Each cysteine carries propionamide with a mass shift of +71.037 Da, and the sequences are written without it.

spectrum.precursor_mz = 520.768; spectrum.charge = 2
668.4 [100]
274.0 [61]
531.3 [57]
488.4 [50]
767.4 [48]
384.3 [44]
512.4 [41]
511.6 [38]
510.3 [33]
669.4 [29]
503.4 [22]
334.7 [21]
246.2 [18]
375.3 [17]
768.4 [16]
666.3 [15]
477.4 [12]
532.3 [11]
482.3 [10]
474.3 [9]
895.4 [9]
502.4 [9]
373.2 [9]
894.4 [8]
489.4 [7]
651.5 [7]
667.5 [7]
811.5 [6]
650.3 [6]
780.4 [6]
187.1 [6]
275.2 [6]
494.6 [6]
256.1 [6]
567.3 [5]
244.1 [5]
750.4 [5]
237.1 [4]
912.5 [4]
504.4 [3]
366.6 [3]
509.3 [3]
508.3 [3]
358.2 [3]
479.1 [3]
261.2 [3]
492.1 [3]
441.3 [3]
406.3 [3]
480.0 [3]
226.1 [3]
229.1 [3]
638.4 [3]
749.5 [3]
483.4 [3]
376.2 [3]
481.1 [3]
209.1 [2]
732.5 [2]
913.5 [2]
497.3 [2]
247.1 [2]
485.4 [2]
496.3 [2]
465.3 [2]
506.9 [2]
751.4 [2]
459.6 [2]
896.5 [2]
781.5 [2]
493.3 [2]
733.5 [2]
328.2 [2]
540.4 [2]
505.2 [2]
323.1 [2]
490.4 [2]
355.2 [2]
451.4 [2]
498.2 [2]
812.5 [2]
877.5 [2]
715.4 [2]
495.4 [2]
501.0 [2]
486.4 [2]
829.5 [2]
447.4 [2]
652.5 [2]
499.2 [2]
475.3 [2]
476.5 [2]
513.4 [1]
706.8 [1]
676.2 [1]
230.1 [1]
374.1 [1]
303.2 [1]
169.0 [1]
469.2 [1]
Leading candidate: SWVHGVNNK (near certain)
Molecular formula: C46H69N15O13; Calculated monoisotopic mass: 1039.5199 Da; Intensity explained: 67%; Bond coverage: 8 of 8; Precursor neutral mass: 1039.521 Da; Order not shown by the fragments: none
Peak annotations: 246.2 -> a2, 256.1 -> b2-H2O, 261.2 -> y2, 274.0 -> b2, 334.7 -> y6++, 358.2 -> y3-NH3, 373.2 -> b3, 374.1 -> b3 isotope, 375.3 -> y3, 376.2 -> y3 isotope, 384.3 -> y7++, 474.3 -> y4, 475.3 -> y4 isotope, 477.4 -> y8++, 482.3 -> a4, 510.3 -> b4, 511.6 -> precursor-H2O++, 531.3 -> y5, 532.3 -> y5 isotope, 567.3 -> b5, 650.3 -> y6-H2O, 666.3 -> b6, 667.5 -> b6 isotope, 668.4 -> y6, 669.4 -> y6 isotope, 750.4 -> y7-NH3, 751.4 -> y7-NH3 isotope, 767.4 -> y7, 768.4 -> y7 isotope, 780.4 -> b7, 781.5 -> b7 isotope, 894.4 -> b8

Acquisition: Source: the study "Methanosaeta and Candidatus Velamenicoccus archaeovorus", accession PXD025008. Experimental condition: run type: fraction series; organism: Methanosaeta and Candidatus Velamenicoccus archaeovorus (enrichment culture); material: cells; medium: methanogenic medium with limonene as carbon source; fraction: gel slice 10. Proteins were proteolysed with trypsin. Acquisition: CID on LTQ Orbitrap Velos. MS2 resolution: low (0.5 m/z tolerance).